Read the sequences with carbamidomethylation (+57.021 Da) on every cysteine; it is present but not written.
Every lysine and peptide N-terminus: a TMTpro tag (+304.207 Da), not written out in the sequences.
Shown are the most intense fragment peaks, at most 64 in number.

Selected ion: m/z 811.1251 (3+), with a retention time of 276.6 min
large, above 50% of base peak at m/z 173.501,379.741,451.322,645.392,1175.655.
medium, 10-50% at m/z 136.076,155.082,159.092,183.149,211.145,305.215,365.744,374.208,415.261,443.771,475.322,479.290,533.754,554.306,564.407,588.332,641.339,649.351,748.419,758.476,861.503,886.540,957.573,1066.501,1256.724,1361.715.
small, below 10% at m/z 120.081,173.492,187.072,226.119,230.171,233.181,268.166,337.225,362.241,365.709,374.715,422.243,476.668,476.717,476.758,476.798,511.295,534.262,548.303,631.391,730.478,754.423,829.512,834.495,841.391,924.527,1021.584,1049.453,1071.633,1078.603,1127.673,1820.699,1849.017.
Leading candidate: GLP[Oxidation]GIAGALGEPGPLGISGPPGAR - favoured
Measured neutral mass: 2430.353 Da
Interpreted peaks: PGA internal 226.119; GPL internal 268.166; whole tag 305.215; b1 362.241; PGPLG internal 422.243; b2 475.322; y11^2 511.295; y6 554.306; y13^2 588.332; y7 641.339; b4 645.392; a5 730.478; y8 754.423; b5 758.476; b6 829.512; b7 886.540; y10 924.527; b8 957.573; y11 1021.584; y12 1078.603; b10 1127.673; y13 1175.655; b11 1256.724; y15 1361.715

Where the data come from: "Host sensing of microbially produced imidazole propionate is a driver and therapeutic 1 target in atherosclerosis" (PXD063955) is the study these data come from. In terms of species, the sample is from Mus musculus. enzyme=trypsin. MS2 spectra: HCD, acquired on Orbitrap Fusion.